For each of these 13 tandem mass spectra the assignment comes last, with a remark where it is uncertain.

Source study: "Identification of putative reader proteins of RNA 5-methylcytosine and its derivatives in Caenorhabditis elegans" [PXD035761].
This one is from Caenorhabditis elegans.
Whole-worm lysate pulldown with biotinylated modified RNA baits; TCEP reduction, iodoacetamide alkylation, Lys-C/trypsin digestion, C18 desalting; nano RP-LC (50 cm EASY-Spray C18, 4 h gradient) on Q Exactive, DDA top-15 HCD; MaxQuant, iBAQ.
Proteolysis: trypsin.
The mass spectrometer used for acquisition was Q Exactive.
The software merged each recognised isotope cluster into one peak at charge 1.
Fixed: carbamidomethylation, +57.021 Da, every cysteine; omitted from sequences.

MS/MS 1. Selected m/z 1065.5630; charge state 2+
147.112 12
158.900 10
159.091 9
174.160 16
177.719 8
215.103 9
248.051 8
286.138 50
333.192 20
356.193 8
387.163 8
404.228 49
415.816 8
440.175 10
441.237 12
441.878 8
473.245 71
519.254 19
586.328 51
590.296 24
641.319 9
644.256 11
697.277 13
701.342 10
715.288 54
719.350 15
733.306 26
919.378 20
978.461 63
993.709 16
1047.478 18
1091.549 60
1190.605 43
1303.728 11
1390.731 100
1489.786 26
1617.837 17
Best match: GIDVQQVSLVINYDLPSNR (confidence 99%)
Peak labels:
mz,ion
473.245,y4
586.328,y5
978.461,y8
1091.549,y9
1190.605,y10
1390.731,y12
1489.786,y13
1617.837,y14
286.138,b3
641.319,b6
215.103,DV internal
356.193,VQQ internal

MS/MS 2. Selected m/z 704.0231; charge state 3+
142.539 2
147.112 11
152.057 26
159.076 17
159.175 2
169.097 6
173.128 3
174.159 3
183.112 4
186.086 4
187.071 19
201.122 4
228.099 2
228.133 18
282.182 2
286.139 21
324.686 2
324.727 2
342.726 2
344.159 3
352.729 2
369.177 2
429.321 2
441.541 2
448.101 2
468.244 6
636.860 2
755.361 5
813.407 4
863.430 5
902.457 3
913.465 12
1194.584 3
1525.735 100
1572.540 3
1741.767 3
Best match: DAVVTVPAYFNDSQRQATK (confidence 90%)
Peak labels:
mz,ion
147.112,y1
1194.584,y10
1525.735,y13
863.430,y15++
187.071,b2
286.139,b3
468.244,b5-H2O
159.076,a2
169.097,PA internal
173.128,VT-CO internal
183.112,VT-H2O internal
201.122,VT internal

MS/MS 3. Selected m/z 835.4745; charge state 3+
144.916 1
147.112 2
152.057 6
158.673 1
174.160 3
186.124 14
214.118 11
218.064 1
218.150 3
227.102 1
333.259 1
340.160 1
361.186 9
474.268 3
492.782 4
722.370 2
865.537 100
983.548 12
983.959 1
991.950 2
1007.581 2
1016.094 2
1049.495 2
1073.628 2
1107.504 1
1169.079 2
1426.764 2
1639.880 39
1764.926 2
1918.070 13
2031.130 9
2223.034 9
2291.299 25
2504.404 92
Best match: NVFIIGATNRPDIIDPAVLRPGR (confidence 60%)
Peak labels:
mz,ion
865.537,y8
1918.070,y18
2031.130,y19
1016.094,y19++
2291.299,y21
214.118,b2
361.186,b3
474.268,b4
1639.880,b15
1007.581,y19-NH3++
186.124,a2
2504.404,p

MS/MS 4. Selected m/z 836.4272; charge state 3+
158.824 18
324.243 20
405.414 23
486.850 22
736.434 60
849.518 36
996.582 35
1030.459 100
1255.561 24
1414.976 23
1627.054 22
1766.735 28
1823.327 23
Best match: (pyro)-QDAIDRYNAPGAQQFIFLLSTR (confidence 60%)
Peak labels:
mz,ion
736.434,y6
849.518,y7
996.582,y8
1030.459,b9
1255.561,b12

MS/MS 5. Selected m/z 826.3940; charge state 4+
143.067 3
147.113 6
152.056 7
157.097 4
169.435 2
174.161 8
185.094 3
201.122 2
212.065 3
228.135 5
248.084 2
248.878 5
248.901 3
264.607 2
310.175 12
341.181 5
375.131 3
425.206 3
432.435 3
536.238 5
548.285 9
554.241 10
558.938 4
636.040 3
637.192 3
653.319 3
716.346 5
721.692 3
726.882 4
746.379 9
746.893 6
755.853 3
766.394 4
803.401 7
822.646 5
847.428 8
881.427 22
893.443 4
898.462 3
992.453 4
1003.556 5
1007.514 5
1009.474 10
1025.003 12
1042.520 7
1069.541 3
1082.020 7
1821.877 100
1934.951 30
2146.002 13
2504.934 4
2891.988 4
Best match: RYLDGLTAERTSQNSELNNMQDLVEDYK (confidence 99%)
Peak labels:
mz,ion
147.113,y1
310.175,y2
425.206,y3
554.241,y4
653.319,y5
766.394,y6
881.427,y7
1009.474,y8
548.285,b4
746.379,b13++
803.401,b14++
1821.877,b16
1934.951,b17
1025.003,b18++
1082.020,b19++
721.692,b19+++
536.238,y4-H2O
992.453,y8-NH3
2146.002,b19-NH3
228.135,LN internal
375.131,MQD internal

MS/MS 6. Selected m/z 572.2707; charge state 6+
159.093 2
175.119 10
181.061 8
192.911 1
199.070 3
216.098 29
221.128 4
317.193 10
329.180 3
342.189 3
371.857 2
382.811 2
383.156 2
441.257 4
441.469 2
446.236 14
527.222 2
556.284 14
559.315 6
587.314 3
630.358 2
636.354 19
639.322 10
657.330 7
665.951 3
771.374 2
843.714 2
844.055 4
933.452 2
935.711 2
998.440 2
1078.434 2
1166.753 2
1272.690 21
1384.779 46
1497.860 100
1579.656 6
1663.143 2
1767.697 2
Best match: RANVDTFPACVHMMSNEREHLSSEALEAAR (confidence 90%)
Peak labels:
mz,ion
175.119,y1
317.193,y3
446.236,y4
559.315,y5
630.358,y6
342.189,b3
441.257,b4
556.284,b5
657.330,b6
639.322,b6-H2O

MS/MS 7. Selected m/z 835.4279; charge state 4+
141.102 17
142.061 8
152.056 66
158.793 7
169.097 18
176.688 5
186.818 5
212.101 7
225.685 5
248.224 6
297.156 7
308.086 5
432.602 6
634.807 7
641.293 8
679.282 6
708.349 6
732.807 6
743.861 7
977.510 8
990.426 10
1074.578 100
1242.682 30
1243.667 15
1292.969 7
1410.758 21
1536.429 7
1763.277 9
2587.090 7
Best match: DATGSDYKPAPAQLAASAAAAPAPAPAFDEAALLK (confidence 60%)
Peak labels:
mz,ion
1074.578,y10
1242.682,y12
1410.758,y14
708.349,b14++
743.861,b15++
297.156,PAQ internal

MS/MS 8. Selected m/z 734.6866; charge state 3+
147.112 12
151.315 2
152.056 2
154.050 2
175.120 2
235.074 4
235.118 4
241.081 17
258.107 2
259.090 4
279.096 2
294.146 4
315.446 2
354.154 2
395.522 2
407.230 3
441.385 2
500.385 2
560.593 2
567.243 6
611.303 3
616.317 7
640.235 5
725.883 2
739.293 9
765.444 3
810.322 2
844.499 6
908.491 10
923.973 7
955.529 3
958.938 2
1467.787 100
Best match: SM(ox)FEEVAQEVQGSPIFLM(ox)K (confidence 90%)
Peak labels:
mz,ion
147.112,y1
294.146,y2
407.230,y3
908.491,y8
235.074,b2
640.235,b5
739.293,b6
810.322,b7

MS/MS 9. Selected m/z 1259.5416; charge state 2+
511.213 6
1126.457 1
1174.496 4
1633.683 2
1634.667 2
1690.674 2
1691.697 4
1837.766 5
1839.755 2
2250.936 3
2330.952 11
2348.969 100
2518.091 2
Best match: GLPPSNDFGPGGGGGGMGGGGGSGGSGGGSGR (confidence 60%)
Peak labels:
mz,ion
1633.683,y23
1837.766,y25
2250.936,y29
1174.496,y30++
2330.952,y30-NH3
2518.091,p

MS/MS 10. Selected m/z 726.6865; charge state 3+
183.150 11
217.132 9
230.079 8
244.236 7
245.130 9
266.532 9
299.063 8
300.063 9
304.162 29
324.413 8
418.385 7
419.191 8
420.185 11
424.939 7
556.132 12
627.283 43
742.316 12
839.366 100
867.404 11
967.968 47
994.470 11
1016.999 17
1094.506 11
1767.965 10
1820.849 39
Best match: FPLSVRPFYTMPDAHDER (confidence 90%)
Peak labels:
mz,ion
304.162,y2
419.191,y3
627.283,y5
742.316,y6
839.366,y7
420.185,y7++
867.404,y14++
1820.849,y15
245.130,b2
217.132,a2

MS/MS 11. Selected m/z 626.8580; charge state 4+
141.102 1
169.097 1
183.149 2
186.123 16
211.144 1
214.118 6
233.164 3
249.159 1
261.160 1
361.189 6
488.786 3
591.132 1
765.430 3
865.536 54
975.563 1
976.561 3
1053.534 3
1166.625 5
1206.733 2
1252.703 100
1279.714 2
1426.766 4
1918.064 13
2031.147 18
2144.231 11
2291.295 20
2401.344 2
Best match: NVFIIGATNRPDIIDPAVLRPGR (confidence 90%)
Peak labels:
mz,ion
865.536,y8
1206.733,y11
1918.064,y18
2031.147,y19
2144.231,y20
2291.295,y21
214.118,b2
361.189,b3
1166.625,b11-NH3
186.123,a2
1252.703,p++
141.102,PA-CO internal
169.097,PA internal
233.164,FI-CO internal
261.160,FI internal

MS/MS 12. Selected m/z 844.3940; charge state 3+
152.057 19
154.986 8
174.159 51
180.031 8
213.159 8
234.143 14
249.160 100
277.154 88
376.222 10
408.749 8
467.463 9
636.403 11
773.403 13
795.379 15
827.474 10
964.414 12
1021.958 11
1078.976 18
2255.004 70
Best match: YIVLDEADRMVDSNDFGEEVSK (confidence 60%)
Peak labels:
mz,ion
234.143,y2
795.379,y7
964.414,y17++
2255.004,y20
277.154,b2
376.222,b3
249.160,a2
213.159,IV internal

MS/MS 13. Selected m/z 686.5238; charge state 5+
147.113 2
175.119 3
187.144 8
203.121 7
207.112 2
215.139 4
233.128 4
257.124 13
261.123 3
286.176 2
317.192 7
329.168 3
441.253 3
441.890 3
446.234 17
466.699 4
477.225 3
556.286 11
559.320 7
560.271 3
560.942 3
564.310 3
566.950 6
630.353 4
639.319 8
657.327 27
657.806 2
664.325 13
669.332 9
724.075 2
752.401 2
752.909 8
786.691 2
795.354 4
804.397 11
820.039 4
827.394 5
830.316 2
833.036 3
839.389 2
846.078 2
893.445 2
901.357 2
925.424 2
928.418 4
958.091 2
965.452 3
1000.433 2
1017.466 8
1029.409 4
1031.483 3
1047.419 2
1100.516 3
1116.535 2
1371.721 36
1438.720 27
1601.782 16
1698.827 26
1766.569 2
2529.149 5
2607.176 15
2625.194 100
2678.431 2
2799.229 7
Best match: RANVDTFPACVHMMSNEREHLSSEALEAAR (confidence 90%)
Peak labels:
mz,ion
175.119,y1
317.192,y3
446.234,y4
559.320,y5
630.353,y6
965.452,y17++
2625.194,y23
441.253,b4
556.286,b5
657.327,b6
329.168,b6++
804.397,b7
2799.229,b24
2607.176,y23-H2O
639.319,b6-H2O